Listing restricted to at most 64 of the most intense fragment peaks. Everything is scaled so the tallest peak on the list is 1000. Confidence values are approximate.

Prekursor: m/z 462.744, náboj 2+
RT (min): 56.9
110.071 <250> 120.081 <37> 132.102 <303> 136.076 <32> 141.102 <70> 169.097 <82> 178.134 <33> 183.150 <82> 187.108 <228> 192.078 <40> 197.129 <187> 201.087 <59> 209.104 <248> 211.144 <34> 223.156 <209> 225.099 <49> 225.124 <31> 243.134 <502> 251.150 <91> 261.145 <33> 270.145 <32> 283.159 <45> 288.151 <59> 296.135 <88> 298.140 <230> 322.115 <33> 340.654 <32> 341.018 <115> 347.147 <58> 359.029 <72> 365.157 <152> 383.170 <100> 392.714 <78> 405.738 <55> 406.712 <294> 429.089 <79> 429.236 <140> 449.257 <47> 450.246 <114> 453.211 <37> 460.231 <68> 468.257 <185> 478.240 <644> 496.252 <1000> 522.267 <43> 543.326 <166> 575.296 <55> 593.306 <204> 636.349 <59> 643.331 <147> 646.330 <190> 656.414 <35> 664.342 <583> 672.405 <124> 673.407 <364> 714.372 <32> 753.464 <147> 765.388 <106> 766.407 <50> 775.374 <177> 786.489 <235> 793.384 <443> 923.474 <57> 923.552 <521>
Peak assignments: 132.102 y1 +L | 261.145 y2 +E | 429.236 y4 +PA | 209.104 b2 +AH | 296.135 b3 +S | 383.170 b4 +S | 496.252 b5 +L | 593.306 b6 +P | 664.342 b7 +A | 793.384 b8 +E | 243.134 y2-H2O | 365.157 b4-H2O | 478.240 b5-H2O | 575.296 b6-H2O | 288.151 b6-H2O^2+ | 646.330 b7-H2O | 775.374 b8-H2O | 468.257 a5 | 636.349 a7 | 765.388 a8 | 141.102 internal PA-CO | 169.097 internal PA | 183.150 internal LP-CO | 201.087 internal AE | 211.144 internal LP | 225.099 internal HS | 298.140 internal PAE | 110.071 immonium H
Call: AHSSLPAEL
Probability correct: 99%
Molecular formula: C40H65N11O14
Monoisotopic mass: 923.4712 Da
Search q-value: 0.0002
Organism: Homo sapiens

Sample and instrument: Material from Homo sapiens was analysed. The peptides were not produced by a protease digestion step. Instrument for these spectra: Orbitrap Ascend.